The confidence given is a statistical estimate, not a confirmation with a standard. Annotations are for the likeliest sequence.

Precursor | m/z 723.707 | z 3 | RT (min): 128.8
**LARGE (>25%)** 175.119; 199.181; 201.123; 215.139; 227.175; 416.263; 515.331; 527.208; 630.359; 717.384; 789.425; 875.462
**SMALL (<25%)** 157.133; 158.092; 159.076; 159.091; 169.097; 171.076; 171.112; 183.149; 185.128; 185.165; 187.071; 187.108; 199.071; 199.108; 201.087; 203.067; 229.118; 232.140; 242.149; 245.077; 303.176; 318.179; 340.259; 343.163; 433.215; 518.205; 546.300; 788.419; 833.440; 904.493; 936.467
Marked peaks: 175.12 y1, 232.14 y2, 303.18 y3, 416.26 y4, 515.33 y5, 630.36 y6, 717.38 y7, 788.42 y8, 875.46 y9, 227.18 b2, 340.26 b3, 158.09 y1-NH3, 199.18 a2, 157.13 int. LA-CO, 159.08 int. SA, 169.10 int. VS-H2O, 171.11 int. AV, 185.13 int. LA, 187.11 int. VS, 201.09 int. EA, 203.07 int. SD, 242.15 int. LAG, 245.08 int. DE
ID: ILLFYTDEEAVSASDVLAGR
Match probability: 0.99
Elemental formula: C97H153N23O33
Calculated monoisotopic mass: 2168.1001 Da
Share of listed intensity explained: 64%
Cleavages seen: 11 of 19
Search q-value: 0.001
From protein: Outer membrane porin (SPO3430, Q5LMY2)
Species: Ruegeria pomeroyi
Measured neutral mass: 2168.099 Da
Cleavage: one end was not made by the enzyme

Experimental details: Species in the dataset: Alteromonas macleodii and Ruegeria pomeroyi DSS-3. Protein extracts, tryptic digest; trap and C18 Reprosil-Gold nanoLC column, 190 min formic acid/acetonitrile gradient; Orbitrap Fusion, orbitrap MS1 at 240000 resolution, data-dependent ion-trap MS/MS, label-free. Experimental condition: strain: DSS-3; material: cells; medium: acetate. Proteins were digested with trypsin. Analysis was carried out on Orbitrap Fusion.